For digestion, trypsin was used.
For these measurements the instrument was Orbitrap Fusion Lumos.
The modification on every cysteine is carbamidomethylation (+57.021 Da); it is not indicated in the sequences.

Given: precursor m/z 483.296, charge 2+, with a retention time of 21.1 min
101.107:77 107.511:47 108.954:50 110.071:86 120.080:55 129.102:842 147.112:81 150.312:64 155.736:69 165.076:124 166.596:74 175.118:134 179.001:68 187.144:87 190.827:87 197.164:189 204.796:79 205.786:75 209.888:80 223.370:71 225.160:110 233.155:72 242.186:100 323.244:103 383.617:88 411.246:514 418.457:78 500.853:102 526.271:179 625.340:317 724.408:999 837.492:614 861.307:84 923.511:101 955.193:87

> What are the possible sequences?
KLVVDHVR
Match confidence: 0.99

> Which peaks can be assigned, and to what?
m/z 175.118: y_1
m/z 411.246: y_3
m/z 526.271: y_4
m/z 625.340: y_5
m/z 724.408: y_6
m/z 837.492: y_7
m/z 242.186: b_2
m/z 225.160: b_2-NH3
m/z 323.244: b_3-H2O
m/z 101.107: a_1
m/z 110.071: imm(H)

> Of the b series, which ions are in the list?
b2.

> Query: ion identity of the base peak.
The ion y_6 accounts for m/z 724.408: the last 6 residues (VVDHVR), charge 1+.